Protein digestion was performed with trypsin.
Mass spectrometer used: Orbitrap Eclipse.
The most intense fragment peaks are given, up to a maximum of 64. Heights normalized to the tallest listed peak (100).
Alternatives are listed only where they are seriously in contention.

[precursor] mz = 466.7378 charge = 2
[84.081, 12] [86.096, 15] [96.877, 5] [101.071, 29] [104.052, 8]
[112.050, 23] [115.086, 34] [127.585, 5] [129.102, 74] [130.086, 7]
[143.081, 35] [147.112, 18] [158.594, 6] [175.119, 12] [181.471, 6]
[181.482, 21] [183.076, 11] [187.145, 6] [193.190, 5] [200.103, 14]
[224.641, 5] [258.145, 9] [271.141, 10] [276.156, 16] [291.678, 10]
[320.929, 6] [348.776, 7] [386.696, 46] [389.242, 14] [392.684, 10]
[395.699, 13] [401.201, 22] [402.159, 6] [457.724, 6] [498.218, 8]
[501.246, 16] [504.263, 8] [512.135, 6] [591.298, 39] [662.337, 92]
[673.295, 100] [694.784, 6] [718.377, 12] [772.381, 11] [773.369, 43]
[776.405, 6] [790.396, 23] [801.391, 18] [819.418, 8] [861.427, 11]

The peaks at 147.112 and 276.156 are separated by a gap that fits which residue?
Subtraction gives 129.044, which matches the residue mass of glutamate (E) (129.043).

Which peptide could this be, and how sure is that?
{"AAQASDLEK": 0.99}

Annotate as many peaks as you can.
84.081 (Imm-K-NH3), 86.096 (Imm-L/I), 101.071 (Imm-Q), 115.086 (a(2)+), 129.102 (y(1)-H2O+), 130.086 (y(1)-NH3+), 143.081 (b(2)+), 147.112 (y(1)+), 200.103 (internal-AQ), 258.145 (y(2)-H2O+), 271.141 (b(3)+), 276.156 (y(2)+), 386.696 (y(7)-H2O++), 389.242 (y(3)+), 395.699 (y(7)++), 402.159 (internal-QASD), 457.724 (prec-H2O++), 504.263 (y(4)+), 591.298 (y(5)+), 662.337 (y(6)+), 772.381 (y(7)-H2O+), 773.369 (y(7)-NH3+), 790.396 (y(7)+), 861.427 (y(8)+)

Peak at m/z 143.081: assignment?
m/z 143.081 = b(2)+; the first 2 residues (AA), charge 1+.

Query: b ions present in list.
b2 and b3.

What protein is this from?
Transaldolase (TALDO1, P37837), residues 278 to 286.